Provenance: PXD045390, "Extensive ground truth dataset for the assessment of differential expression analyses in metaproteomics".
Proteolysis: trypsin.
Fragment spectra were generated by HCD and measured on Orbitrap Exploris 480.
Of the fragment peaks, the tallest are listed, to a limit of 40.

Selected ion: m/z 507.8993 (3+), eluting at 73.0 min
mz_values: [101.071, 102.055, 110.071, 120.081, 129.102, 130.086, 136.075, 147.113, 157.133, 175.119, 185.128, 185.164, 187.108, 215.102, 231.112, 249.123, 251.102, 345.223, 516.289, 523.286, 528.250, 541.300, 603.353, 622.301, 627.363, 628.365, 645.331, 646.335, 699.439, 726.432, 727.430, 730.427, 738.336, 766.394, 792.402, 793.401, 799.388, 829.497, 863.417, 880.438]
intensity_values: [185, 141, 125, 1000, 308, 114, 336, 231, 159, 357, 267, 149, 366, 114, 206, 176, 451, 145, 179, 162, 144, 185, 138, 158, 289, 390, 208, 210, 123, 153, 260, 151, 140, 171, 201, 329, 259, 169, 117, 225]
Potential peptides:
1. DYPGAVMM[+15.9949]ITHDR, probability 50%
2. DYPGAVM[+15.9949]MITHDR, probability 40%
These differ only in where the modification sits.
Fragment ions for the leading candidate: 251.102 [a2], 175.119 [y1], 136.075 [Y immonium], 622.301 [y11^2], 528.250 [y4], 110.071 [H immonium]
Probable co-eluting peptide: RLPPYVFEQVNR/3 at m/z 506.61, with 516.289 [y4], 627.363 [b5], 645.331 [y5], 726.432 [b6], 792.402 [y6]